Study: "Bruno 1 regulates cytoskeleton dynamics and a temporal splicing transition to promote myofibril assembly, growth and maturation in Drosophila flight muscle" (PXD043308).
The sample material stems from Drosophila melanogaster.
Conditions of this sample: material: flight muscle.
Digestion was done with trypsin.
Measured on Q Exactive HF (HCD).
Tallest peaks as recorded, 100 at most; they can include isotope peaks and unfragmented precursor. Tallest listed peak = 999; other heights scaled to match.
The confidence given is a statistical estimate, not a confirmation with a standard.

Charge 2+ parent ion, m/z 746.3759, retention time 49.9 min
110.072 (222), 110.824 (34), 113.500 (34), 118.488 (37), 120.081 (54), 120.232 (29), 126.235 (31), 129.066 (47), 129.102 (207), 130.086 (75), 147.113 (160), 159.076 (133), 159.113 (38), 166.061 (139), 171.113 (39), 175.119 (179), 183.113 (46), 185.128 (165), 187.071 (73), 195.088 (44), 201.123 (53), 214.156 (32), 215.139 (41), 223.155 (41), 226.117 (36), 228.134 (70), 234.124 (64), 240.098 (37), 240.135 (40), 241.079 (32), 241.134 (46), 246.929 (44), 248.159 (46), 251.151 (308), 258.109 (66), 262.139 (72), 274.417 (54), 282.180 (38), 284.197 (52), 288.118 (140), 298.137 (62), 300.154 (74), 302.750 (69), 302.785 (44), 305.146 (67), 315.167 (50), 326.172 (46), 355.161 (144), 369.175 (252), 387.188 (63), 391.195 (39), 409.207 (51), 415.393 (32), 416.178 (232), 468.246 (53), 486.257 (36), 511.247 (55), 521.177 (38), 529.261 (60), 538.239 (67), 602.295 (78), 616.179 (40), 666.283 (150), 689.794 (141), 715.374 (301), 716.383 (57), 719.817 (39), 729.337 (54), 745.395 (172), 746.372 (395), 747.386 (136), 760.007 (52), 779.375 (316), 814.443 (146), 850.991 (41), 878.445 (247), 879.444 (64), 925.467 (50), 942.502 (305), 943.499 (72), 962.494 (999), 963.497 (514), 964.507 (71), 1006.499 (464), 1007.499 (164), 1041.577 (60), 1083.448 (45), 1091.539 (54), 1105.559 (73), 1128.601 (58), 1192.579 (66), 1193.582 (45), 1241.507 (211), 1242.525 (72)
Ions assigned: 175.119 = y1 +R, 391.195 = y3 +SE, 538.239 = y4 +M[Oxidation], 666.283 = y5 +Q, 779.375 = y6 +I, 878.445 = y7 +V, 1006.499 = y8 +Q, 1105.559 = y9 +V, 1192.579 = y10 +S, 187.071 = b2 +AD, 300.154 = b3 +L, 387.188 = b4 +S, 486.257 = b5 +V, 715.374 = y6-CH4SO, 814.443 = y7-CH4SO, 942.502 = y8-CH4SO, 1128.601 = y10-CH4SO, 369.175 = b4-H2O, 468.246 = b5-H2O, 159.076 = a2, 315.167 = SVQ internal, 716.383 = y6-CH4SO 13C, 879.444 = y7 13C, 943.499 = y8-CH4SO 13C, 1007.499 = y8 13C, 1193.582 = y10 13C
Hits:
1) ADLSVQVIQM[Oxidation]SER | 0.99
Modifications: oxidation on M10 | Precursor mass error: -1.8 ppm | Matched intensity: 34% | Backbone bonds with an ion: 10 of 12 | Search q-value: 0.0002 | Organism: Drosophila melanogaster | Neutral mass: 1490.737 Da